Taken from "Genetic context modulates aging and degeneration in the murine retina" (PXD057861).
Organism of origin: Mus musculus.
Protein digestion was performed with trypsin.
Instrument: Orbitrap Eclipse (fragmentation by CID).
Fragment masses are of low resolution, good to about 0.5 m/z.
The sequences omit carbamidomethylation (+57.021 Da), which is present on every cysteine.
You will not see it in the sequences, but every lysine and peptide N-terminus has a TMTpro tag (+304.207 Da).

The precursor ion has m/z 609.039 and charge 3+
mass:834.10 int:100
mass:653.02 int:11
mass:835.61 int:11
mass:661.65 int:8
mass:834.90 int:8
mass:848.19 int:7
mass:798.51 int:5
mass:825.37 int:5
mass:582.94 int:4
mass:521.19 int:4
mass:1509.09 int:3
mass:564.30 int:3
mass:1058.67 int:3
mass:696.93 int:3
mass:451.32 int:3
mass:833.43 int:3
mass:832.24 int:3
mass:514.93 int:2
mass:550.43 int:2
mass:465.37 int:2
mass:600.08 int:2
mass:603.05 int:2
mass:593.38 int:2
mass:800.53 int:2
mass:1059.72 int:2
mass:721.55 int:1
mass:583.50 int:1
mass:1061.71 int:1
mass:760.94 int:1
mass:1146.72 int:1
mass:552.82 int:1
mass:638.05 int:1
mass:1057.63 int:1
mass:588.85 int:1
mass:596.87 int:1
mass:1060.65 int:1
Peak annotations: 451.32 is y1 +K, 564.30 is y2 +I, 661.65 is y3 +P, 653.02 is y9++, 521.19 is b2 +TD, 582.94 is b8++
Candidates: {"TDSLSSLRPIK": 0.99}
Modifications: only the fixed ones; Molecular formula: C68[13C]14H143N17[15N]4O24; Matched intensity: 16%; Protein: Beta-crystallin B2 (Crybb2, P62696); Position in protein: 91-101; Protein's organism: Mus musculus; Neutral mass: 1824.095 Da; Order taken from the database: T1-D2, S3-R8